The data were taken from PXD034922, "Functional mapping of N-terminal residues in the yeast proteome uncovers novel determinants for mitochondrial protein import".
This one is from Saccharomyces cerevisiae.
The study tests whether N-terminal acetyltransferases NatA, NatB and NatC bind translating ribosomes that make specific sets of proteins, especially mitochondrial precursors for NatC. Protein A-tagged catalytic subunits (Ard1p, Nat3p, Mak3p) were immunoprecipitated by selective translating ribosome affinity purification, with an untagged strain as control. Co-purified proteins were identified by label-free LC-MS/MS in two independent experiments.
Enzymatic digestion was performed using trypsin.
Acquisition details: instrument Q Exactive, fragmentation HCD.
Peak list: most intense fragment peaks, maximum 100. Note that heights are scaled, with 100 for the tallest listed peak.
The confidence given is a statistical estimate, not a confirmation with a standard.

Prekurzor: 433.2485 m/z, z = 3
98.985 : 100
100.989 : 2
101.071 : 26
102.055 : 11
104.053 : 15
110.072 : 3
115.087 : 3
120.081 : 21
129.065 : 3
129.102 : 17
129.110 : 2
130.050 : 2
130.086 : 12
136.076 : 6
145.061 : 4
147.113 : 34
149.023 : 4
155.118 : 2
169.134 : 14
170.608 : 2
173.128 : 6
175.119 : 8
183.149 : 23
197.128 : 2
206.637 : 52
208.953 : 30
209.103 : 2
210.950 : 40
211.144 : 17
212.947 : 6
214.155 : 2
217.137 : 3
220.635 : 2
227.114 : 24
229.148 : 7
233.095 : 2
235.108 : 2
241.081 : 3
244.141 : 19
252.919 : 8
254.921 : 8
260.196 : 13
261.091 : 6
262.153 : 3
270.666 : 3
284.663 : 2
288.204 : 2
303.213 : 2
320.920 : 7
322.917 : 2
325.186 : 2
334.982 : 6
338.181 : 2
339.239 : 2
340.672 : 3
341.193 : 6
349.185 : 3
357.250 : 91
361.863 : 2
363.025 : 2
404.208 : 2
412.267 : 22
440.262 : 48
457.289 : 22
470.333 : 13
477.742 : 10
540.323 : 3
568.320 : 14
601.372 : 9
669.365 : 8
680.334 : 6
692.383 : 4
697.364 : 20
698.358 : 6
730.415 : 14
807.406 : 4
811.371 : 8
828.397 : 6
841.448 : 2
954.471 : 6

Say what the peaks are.
147.11 = y1, 260.20 = y2, 357.25 = y3, 470.33 = y4, 601.37 = y5, 730.42 = y6, 244.14 = b2, 341.19 = b3, 440.26 = b4, 220.64 = b4^2, 568.32 = b5, 284.66 = b5^2, 697.36 = b6, 349.19 = b6^2, 828.40 = b7, 129.10 = y1-H2O, 130.09 = y1-NH3, 339.24 = y3-H2O, 841.45 = y7-NH3, 227.11 = b2-NH3, 680.33 = b6-NH3, 340.67 = b6-NH3^2, 811.37 = b7-NH3, 412.27 = a4, 540.32 = a5, 669.37 = a6, 325.19 = internal-PVQ, 698.36 = internal-PVQEMI, 101.07 = imm. Q, 102.06 = imm. E, 104.05 = imm. M

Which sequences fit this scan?
SRPVQEMIPLK (99%)

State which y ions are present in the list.
y1, y2, y3, y4, y5 and y6.

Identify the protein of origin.
General negative regulator of transcription subunit 1 (CDC39, P25655), residues 755 to 765.

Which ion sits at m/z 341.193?
The ion at m/z 341.193 is b3, corresponding to the first 3 residues (SRP), charge 1+.